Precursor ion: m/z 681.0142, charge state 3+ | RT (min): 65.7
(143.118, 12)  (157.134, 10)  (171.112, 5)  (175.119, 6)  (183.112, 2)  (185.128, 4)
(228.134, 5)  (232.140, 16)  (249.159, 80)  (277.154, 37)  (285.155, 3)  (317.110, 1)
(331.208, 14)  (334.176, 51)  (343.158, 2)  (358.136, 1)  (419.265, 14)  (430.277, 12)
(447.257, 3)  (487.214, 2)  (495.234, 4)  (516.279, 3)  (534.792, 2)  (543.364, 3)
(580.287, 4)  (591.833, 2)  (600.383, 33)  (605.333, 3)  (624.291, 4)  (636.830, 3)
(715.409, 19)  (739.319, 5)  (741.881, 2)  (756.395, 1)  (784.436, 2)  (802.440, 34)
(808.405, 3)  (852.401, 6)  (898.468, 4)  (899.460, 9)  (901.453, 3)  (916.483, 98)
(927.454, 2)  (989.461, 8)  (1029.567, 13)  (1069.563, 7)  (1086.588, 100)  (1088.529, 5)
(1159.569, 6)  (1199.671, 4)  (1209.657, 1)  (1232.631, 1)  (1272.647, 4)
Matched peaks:
- 157.134: a2+
- 175.119: y1+
- 185.128: b2+
- 495.234: y8++
- 580.287: y10++
- 624.291: y5+
- 636.830: y11++
- 739.319: y6+
- 741.881: y13-NH3++
- 852.401: y7+
- 989.461: y8+
- 1088.529: y9+
- 1159.569: y10+
- 1272.647: y11+
Ranking:
- ALNQDQVIAVHIDNGFMR, probable
Modified residues: none
Theoretical neutral mass: 2040.0211 Da
Precursor mass error: -0.2 ppm
Share of listed intensity explained: 11%
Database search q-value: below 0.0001
Source protein: GMP synthase [glutamine-hydrolyzing] (Gmps, Q3THK7)
Location: 259-276
Precursor neutral mass: 2040.021 Da
Order taken from the database: A1-L2, N3-V7, N14-M17
Apparently also in the isolation window: YLGINSDGLVVGR (2+, m/z 681.87): y2+ 232.140, b2+ 277.154, y3+ 331.208, b3+ 334.176, y4+ 430.277, b4+ 447.257, y5+ 543.364, y6+ 600.383, y7+ 715.409, y8+ 802.440, y9+ 916.483, y10+ 1029.567, y11+ 1086.588, y12+ 1199.671

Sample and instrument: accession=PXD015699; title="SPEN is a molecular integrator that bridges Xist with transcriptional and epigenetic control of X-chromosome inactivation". Species sampled: Mus musculus. Conditions of this sample: material: nuclear extract; extract: GFP-trap immunoprecipitate. The peptides come from proteins digested with trypsin. The fragmentation method was HCD, and the measurements were made on Q Exactive HF-X.